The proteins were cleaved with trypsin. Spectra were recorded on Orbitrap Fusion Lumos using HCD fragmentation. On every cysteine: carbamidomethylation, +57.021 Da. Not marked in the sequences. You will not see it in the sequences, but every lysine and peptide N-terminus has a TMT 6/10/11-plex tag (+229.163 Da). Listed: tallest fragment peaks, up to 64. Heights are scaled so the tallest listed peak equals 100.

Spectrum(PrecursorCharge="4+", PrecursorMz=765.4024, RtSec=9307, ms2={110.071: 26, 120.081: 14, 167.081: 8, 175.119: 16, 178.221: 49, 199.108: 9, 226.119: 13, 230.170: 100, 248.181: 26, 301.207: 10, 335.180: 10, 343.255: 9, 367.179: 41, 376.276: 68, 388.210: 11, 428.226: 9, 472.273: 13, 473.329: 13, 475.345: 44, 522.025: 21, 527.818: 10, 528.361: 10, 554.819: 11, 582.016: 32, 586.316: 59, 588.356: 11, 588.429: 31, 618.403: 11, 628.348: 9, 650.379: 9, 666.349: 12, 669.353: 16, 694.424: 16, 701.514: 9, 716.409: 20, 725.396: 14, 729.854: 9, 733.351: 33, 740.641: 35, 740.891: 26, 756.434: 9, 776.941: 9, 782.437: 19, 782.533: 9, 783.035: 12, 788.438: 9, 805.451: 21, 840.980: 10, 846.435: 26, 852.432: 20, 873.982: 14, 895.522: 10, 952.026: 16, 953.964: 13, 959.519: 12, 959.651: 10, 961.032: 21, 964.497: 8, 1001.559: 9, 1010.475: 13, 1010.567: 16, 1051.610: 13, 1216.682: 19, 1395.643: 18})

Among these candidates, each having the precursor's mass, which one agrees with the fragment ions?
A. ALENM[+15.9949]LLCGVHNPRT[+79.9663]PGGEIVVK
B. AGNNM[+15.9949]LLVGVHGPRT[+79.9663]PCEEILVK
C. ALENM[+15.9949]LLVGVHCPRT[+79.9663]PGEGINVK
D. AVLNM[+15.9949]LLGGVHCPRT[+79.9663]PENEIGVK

Candidate B. Matched b and y fragment ions: 4 for A, 11 for B, 3 for C and 3 for D.

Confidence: secure, 99%
Fragment annotation:
imm H: 110.071
tag ion: 230.170
b1: 301.207
y1: 376.276
b3: 472.273
y2: 475.345
b4: 586.316
y3: 588.429
b5-CH4SO: 669.353
y4: 701.514
b5: 733.351
y11-H3PO4++: 776.941
b6-CH4SO: 782.437
y12-H3PO4++: 805.451
b6: 846.435
y13-H3PO4++: 873.982
b7-CH4SO: 895.522
y15-H3PO4++: 952.026
b7: 959.519
y16-H3PO4++: 1001.559
b9-CH4SO: 1051.610
y8: 1216.682